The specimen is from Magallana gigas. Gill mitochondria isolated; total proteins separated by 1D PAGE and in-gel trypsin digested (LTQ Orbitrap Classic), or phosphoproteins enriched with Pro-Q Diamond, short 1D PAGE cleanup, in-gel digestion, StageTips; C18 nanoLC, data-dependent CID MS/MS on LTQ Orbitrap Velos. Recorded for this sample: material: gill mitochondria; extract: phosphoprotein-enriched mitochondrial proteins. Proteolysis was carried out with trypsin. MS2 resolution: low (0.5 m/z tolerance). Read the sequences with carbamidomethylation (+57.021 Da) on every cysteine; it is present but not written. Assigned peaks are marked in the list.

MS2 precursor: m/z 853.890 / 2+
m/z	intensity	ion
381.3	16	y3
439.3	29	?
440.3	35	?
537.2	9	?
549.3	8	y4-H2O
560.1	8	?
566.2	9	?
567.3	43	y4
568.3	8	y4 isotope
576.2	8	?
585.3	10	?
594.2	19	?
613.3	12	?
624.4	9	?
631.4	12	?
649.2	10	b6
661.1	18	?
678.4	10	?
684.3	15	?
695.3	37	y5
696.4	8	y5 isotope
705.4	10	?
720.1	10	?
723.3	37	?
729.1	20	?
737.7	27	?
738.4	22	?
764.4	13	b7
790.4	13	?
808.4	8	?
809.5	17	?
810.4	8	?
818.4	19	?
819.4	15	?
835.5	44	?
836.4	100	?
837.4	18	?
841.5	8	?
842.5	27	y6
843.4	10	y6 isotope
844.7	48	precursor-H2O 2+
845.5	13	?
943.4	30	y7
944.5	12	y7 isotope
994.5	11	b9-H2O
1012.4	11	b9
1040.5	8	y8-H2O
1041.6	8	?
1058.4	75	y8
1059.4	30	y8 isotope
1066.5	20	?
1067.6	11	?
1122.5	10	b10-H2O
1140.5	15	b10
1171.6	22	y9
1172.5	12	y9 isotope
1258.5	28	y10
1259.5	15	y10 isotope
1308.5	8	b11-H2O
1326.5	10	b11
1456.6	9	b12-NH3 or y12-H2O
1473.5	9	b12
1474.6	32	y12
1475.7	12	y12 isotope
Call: TMSESLDTFQWFSK (99%)
PTMs: none; Formula: C77H111N17O25S; Theoretical neutral mass: 1705.7658 Da; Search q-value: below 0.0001; Order not shown by the fragments: T1-M2, S3-E4, S13-K14